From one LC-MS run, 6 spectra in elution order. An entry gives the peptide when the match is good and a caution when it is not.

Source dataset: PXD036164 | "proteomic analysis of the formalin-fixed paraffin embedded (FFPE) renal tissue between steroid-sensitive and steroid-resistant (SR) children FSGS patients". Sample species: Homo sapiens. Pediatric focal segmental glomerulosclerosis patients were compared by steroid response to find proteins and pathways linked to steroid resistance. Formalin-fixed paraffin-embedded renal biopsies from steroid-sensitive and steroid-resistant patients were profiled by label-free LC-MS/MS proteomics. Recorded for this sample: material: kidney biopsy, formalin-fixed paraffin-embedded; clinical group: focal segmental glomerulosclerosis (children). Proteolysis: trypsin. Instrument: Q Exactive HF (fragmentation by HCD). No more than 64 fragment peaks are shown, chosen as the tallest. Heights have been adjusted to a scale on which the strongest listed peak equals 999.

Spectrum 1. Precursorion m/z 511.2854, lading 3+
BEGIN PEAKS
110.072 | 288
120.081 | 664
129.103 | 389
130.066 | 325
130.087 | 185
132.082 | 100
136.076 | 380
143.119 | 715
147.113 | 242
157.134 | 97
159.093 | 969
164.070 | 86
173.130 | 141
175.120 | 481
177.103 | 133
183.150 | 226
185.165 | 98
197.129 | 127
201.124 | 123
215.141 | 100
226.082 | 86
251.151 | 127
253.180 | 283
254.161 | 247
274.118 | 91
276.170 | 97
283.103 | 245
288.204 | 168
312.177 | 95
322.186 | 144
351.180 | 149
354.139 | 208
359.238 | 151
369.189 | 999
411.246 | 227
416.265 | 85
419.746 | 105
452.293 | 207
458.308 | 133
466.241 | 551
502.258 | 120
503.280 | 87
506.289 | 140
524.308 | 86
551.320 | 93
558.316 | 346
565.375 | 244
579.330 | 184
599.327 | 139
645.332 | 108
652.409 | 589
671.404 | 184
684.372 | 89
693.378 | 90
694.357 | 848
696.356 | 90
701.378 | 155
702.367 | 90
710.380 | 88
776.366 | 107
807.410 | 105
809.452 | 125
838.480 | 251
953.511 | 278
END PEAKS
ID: RPDPIDWSLK[Methyl]YK
Reliability: very likely, 90%
Alternatives: none in contention
Modified residues: methylation on K10
Precursor mass error: +9.7 ppm
Share of listed intensity explained: 49%
Bond coverage: 9 of 11
Peak identities: y1-H2O at 129.10 | y1-NH3 at 130.09 | immonium Y at 136.08 | y1 at 147.11 | immonium W at 159.09 | internal-SL-CO at 173.13 | internal-SL at 201.12 | b2 at 254.16 | internal-WS at 274.12 | b3-H2O at 351.18 | b3 at 369.19 | y6++ at 419.75 | y3 at 452.29 | b4 at 466.24 | y4 at 565.38 | b5 at 579.33 | y5 at 652.41 | b11-H2O++ at 684.37 | b11++ at 693.38 | b6 at 694.36 | y6 at 838.48 | y7 at 953.51

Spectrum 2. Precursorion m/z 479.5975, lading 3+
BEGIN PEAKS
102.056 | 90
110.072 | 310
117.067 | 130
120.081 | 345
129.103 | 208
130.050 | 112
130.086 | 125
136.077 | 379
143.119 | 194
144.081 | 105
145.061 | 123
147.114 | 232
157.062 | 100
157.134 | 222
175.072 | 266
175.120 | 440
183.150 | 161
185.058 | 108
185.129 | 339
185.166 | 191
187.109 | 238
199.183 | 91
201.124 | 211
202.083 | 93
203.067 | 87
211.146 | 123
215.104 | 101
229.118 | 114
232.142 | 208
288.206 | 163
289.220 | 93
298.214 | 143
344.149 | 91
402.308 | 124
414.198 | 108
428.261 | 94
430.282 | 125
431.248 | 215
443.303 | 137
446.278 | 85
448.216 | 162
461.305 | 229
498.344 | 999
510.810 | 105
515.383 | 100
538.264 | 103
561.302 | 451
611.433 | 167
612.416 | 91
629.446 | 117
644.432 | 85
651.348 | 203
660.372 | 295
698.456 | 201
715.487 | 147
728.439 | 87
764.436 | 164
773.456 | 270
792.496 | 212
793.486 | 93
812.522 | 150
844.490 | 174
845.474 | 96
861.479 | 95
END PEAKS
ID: DSDVEVYNIIK[Methyl]K
Reliability: likely, 75%
Alternatives: none in contention
Peak identities: immonium E at 102.06 | y1-H2O at 129.10 | y1-NH3 at 130.09 | immonium Y at 136.08 | y1 at 147.11 | a2 at 175.07 | b2-H2O at 185.06 | b2 at 203.07 | y2 at 289.22 | y3 at 402.31 | y8++ at 510.81 | y4 at 515.38 | y5-NH3 at 612.42 | y5 at 629.45 | y6 at 792.50

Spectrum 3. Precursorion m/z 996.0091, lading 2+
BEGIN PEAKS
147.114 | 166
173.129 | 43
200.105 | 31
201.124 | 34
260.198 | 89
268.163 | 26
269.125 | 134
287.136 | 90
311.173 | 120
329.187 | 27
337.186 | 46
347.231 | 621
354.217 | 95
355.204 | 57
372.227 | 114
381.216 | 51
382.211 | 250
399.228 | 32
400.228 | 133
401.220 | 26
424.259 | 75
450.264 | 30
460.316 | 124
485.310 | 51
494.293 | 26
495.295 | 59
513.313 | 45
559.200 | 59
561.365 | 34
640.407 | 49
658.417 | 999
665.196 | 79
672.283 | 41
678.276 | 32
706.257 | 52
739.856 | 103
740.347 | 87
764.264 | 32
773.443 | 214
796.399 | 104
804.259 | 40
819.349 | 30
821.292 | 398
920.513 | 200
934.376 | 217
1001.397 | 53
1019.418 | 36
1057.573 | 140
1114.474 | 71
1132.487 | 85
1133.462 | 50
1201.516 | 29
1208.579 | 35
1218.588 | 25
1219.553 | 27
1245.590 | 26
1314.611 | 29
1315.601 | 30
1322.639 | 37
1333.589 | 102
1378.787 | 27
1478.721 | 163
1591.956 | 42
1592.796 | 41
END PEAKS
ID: AGASIIGVNC[Trioxidation]HFDPTISLK
Reliability: very likely, 90%
Alternatives: none in contention
Modified residues: trioxidation on C10
Precursor mass error: +10.4 ppm
Share of listed intensity explained: 57%
Bond coverage: 14 of 18
Peak identities: y1 at 147.11 | internal-SI-CO at 173.13 | b3 at 200.11 | internal-SI at 201.12 | y2 at 260.20 | b4-H2O at 269.13 | b4 at 287.14 | y3 at 347.23 | b5-H2O at 382.21 | internal-PTIS at 399.23 | y4 at 460.32 | b6-H2O at 495.30 | y5 at 561.37 | y6-H2O at 640.41 | y6 at 658.42 | y13++ at 739.86 | y7 at 773.44 | y14++ at 796.40 | y8 at 920.51 | y9 at 1057.57 | y10 at 1208.58 | b13 at 1333.59

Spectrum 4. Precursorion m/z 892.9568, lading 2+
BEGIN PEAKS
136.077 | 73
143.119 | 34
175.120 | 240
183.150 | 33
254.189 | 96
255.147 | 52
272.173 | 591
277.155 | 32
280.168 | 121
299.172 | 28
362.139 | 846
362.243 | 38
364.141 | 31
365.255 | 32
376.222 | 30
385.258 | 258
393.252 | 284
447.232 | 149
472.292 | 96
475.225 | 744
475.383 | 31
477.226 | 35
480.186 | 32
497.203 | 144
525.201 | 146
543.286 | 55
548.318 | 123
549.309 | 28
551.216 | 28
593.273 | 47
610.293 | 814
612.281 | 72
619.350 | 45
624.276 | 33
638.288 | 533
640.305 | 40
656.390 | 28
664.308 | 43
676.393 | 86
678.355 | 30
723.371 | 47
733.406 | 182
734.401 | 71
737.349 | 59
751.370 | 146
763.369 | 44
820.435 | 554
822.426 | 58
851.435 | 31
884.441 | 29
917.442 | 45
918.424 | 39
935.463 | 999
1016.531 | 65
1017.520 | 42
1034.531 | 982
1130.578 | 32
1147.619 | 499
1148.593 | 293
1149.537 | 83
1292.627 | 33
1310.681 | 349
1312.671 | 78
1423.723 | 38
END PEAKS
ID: LPC[Trioxidation]IYLVDSGGAYLPR
Reliability: very likely, 85%
Alternatives: none in contention
Modified residues: trioxidation on C3
Precursor mass error: +9.8 ppm
Share of listed intensity explained: 76%
Bond coverage: 11 of 15
Peak identities: immonium Y at 136.08 | y1 at 175.12 | a2 at 183.15 | y2-NH3 at 255.15 | y2 at 272.17 | internal-IY at 277.16 | b3 at 362.14 | internal-YLV at 376.22 | y3 at 385.26 | a4 at 447.23 | b4 at 475.23 | internal-PC[Trioxidation]IY at 525.20 | y4 at 548.32 | a5 at 610.29 | b5 at 638.29 | y7 at 733.41 | b6 at 751.37 | y8 at 820.44 | parent-NH3++ at 884.44 | y9 at 935.46 | y10 at 1034.53 | y11 at 1147.62 | y12 at 1310.68

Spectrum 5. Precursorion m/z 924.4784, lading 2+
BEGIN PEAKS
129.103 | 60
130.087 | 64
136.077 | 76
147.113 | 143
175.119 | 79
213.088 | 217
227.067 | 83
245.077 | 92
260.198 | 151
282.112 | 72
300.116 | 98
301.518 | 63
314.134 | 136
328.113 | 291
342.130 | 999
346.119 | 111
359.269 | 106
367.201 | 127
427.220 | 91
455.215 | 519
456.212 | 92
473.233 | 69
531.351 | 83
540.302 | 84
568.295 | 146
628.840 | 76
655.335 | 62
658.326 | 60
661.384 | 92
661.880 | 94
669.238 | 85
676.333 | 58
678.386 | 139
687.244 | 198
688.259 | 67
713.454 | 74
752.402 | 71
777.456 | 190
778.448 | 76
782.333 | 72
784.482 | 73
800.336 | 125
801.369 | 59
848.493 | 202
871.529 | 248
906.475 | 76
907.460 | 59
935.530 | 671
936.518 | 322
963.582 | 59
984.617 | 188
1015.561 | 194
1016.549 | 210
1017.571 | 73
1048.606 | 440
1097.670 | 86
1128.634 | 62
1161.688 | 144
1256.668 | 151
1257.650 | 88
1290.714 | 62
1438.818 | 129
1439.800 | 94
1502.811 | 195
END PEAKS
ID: [Formyl]-DTTPDELLSAVM[Oxidation]TAVLK
Reliability: very likely, 85%
Alternatives: none in contention
Modified residues: formylation on the N-terminus and oxidation on M12
Precursor mass error: +10.2 ppm
Share of listed intensity explained: 64%
Bond coverage: 13 of 16
Peak identities: y1-H2O at 129.10 | y1-NH3 at 130.09 | y1 at 147.11 | b2-H2O at 227.07 | b2 at 245.08 | y2 at 260.20 | internal-TPD at 314.13 | b3-H2O at 328.11 | internal-PDE at 342.13 | b3 at 346.12 | y3 at 359.27 | internal-PDEL at 455.22 | y5 at 531.35 | internal-PDELL at 568.30 | internal-PDELLS at 655.34 | b6-H2O at 669.24 | y6 at 678.39 | b6 at 687.24 | y7-CH4SO at 713.45 | y7 at 777.46 | b7-H2O at 782.33 | b7 at 800.34 | y8 at 848.49 | y9-CH4SO at 871.53 | y9 at 935.53 | y10 at 1048.61 | y11 at 1161.69 | y12 at 1290.71 | y14-CH4SO at 1438.82 | y14 at 1502.81

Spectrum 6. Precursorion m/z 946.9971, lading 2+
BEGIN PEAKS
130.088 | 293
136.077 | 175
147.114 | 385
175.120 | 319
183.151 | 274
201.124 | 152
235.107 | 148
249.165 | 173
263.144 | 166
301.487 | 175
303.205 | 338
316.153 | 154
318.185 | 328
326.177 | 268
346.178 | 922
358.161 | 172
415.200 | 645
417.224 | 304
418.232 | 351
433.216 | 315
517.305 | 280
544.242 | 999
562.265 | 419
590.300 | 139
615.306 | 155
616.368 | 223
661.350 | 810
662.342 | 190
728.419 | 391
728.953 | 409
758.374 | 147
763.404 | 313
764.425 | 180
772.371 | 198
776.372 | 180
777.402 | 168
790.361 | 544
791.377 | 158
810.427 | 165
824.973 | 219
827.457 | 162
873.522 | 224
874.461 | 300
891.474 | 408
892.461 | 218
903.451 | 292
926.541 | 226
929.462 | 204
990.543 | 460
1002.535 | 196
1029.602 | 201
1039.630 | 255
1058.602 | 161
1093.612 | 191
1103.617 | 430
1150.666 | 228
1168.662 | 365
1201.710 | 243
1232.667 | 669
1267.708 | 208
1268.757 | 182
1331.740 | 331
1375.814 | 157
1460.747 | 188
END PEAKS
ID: [Formyl]-LGFSEVELVQM[Oxidation]VVDGVK
Reliability: very likely, 85%
Alternatives: none in contention
Modified residues: formylation on the N-terminus and oxidation on M11
Precursor mass error: +10.3 ppm
Share of listed intensity explained: 55%
Bond coverage: 13 of 16
Peak identities: y1-NH3 at 130.09 | y1 at 147.11 | y3 at 303.21 | internal-SEV at 316.15 | a3 at 318.19 | b3 at 346.18 | internal-EVE at 358.16 | b4-H2O at 415.20 | y4 at 418.23 | b4 at 433.22 | y5 at 517.31 | b5-H2O at 544.24 | b5 at 562.27 | y6 at 616.37 | y7 at 763.40 | b7-H2O at 772.37 | b7 at 790.36 | y8 at 891.47 | b8 at 903.45 | y9-CH4SO at 926.54 | y9 at 990.54 | b9 at 1002.54 | y10 at 1103.62 | y11-CH4SO at 1168.66 | y11 at 1232.67 | y12 at 1331.74 | y13 at 1460.75